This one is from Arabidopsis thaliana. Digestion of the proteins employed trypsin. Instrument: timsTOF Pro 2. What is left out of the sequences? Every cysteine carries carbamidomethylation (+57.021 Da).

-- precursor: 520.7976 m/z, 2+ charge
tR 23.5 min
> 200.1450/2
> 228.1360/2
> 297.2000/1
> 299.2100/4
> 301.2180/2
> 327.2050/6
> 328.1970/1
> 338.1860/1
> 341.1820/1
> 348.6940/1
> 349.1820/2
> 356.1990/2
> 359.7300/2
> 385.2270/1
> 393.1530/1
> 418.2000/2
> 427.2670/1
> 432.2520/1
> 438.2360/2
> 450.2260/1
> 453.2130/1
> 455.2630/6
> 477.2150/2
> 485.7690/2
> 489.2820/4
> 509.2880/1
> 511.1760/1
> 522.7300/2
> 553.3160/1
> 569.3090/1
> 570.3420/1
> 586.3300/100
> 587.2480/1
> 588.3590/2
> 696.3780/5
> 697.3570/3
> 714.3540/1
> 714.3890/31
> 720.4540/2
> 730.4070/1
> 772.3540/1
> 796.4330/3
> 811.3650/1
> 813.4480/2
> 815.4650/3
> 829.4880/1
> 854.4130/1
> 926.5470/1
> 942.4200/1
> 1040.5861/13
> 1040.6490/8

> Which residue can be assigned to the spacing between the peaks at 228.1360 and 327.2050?
The spacing comes out at 99.0690. That corresponds to valine (V), residue mass 99.0684.

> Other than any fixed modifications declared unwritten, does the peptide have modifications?
No, nothing to report.

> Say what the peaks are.
m/z 432.2520: y4
m/z 489.2820: y5 +G
m/z 586.3300: y6 +P
m/z 714.3890: y7 +Q
m/z 813.4480: y8 +V
m/z 926.5470: y9 +L
m/z 228.1360: b3 +GGL
m/z 327.2050: b4 +V
m/z 455.2630: b5 +Q
m/z 569.3090: y6-NH3
m/z 696.3780: y7-H2O
m/z 697.3570: y7-NH3
m/z 348.6940: y7-H2O++
m/z 349.1820: y7-NH3++
m/z 796.4330: y8-NH3
m/z 438.2360: b5-NH3
m/z 299.2100: a4
m/z 427.2670: a5
m/z 1040.5861: precursor

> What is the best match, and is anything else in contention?
GGLVQPGGSLR
Chance of being right: 0.99

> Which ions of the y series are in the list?
y4, y5, y6, y7, y8 and y9.